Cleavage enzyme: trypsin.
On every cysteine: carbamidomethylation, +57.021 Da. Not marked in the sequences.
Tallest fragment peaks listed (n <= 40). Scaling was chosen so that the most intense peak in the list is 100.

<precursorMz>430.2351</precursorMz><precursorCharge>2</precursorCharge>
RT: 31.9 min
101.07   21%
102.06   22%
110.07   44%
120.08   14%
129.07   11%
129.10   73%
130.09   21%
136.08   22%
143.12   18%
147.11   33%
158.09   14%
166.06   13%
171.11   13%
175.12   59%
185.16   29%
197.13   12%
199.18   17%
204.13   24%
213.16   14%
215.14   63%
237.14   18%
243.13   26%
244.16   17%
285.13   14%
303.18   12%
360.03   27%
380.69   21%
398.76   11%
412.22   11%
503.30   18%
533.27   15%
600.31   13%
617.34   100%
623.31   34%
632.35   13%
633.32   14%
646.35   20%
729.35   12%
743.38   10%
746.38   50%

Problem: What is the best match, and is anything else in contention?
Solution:
1) LENSLQR | 98%

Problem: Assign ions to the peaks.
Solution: 175.12: y1, 303.18: y2, 503.30: y4, 617.34: y5, 746.38: y6, 243.13: b2, 158.09: y1-NH3, 600.31: y5-NH3, 729.35: y6-NH3, 215.14: a2, 101.07: imm(Q), 102.06: imm(E)

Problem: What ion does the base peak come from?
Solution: m/z 617.34 is assigned as y5, that is, the last 5 residues (NSLQR), charge 1+.

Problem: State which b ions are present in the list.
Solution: b2.

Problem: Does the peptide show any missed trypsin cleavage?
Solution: Missed sites: 0.

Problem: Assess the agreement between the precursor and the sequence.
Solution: Theoretical m/z 430.2352; mass error -0.3 ppm.